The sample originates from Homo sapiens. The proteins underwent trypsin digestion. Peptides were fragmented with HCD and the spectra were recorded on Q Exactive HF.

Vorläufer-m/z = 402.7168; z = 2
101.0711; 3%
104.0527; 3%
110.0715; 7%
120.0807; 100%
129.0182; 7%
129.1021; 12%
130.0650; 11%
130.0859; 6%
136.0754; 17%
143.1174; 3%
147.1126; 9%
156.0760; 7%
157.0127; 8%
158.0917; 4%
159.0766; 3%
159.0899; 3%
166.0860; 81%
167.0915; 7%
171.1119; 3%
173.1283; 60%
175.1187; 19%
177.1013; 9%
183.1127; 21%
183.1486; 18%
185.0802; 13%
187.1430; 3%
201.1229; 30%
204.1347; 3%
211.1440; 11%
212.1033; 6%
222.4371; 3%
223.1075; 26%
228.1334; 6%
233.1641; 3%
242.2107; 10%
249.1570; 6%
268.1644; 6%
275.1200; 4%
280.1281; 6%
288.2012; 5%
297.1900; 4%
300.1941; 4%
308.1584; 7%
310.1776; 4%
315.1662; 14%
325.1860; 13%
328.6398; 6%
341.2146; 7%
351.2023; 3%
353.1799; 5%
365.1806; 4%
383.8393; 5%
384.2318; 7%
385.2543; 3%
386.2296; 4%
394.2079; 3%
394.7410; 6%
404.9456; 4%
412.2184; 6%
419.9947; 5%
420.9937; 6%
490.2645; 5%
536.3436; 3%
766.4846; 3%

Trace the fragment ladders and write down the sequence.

The uncharged mass of the precursor at m/z 402.7168 (2+) is 803.419 Da.

With water plus a proton (19.018) as the starting point, the y ladder from the C-terminus reads:
y1 166.0860: +147.0682 = F
y2 223.1075: +57.0215 = G
y3 280.1281: +57.0206 = G
y5 490.2645: +210.1364 = a mass that would fit L/I + P
Mass difference, last y ion to MH+: 314.16 = a mass that would fit K + W

Stepping through the b ions from the N-terminus, beginning from a proton (1.007):
b2 201.1229: +200.1156 = a mass that would fit L/I + S, or T + V
b3 315.1662: +114.0433 = N
b4 412.2184: +97.0522 = P

b 412.2184 plus y 280.1281 differs from the neutral mass plus two protons by 113.09 = L/I

These singly charged ions give only part of the sequence: <200.1156>NPLGGF. I and L are not distinguished.

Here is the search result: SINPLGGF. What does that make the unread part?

The gap of 200.1156 is SI, calculated 200.116.
The peptide's calculated mass is 803.418 Da.

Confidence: very high, 99%
Assigned peaks: imm F = 120.08, int(LG-CO) = 143.12, y1 = 166.09, y1 13C = 167.09, int(LG) = 171.11, a2 = 173.13, b2-H2O = 183.11, int(PL-CO) = 183.15, b2 = 201.12, int(PL) = 211.14, int(NP) = 212.10, y2 = 223.11, int(IN) = 228.13, int(PLG) = 268.16, y3 = 280.13, b3 = 315.17, int(INP) = 325.19, b4 = 412.22, y5 = 490.26